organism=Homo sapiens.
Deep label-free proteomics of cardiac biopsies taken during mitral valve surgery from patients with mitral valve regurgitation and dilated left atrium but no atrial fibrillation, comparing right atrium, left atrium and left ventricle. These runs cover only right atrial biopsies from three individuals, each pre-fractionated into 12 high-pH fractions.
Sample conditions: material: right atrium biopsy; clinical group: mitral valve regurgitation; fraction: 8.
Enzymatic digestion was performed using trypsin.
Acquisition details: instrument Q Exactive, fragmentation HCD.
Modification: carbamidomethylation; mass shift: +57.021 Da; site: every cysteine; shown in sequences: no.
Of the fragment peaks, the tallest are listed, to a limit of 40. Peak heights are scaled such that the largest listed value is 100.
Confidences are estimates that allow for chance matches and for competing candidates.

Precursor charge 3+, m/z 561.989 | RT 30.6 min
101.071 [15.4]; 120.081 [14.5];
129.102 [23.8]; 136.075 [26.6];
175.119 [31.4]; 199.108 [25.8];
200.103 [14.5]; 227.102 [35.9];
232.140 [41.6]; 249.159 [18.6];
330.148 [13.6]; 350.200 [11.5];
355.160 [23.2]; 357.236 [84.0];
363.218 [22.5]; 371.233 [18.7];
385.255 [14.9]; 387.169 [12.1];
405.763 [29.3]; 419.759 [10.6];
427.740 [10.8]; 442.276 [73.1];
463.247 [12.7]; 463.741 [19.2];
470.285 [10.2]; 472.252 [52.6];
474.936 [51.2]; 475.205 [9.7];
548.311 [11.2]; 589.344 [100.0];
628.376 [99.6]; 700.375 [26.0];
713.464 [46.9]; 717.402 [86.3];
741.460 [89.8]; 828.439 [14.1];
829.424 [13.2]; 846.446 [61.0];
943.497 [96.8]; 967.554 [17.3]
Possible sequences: {"LRKTEIPEQFGPIR": "99%"}
Chemical formula: C76H126N22O21
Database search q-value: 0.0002
Species: Homo sapiens
Residues the ladder does not order: L1-E5, P12-I13
Fragment ions: y1 175.119, y3 385.255, y4 442.276, y5 589.344, y6 717.402, y7 846.446, y8 943.497, y8++ 472.252, b5 628.376, b6 741.460, b6++ 371.233, b7++ 419.759, b8 967.554, b9++ 548.311, y6-NH3 700.375, y7-H2O 828.439, y7-NH3 829.424, y8-H2O++ 463.247, y8-NH3++ 463.741, a6 713.464, PE-CO internal 199.108, PE internal 227.102, PEQ internal 355.160, immonium Q 101.071, immonium F 120.081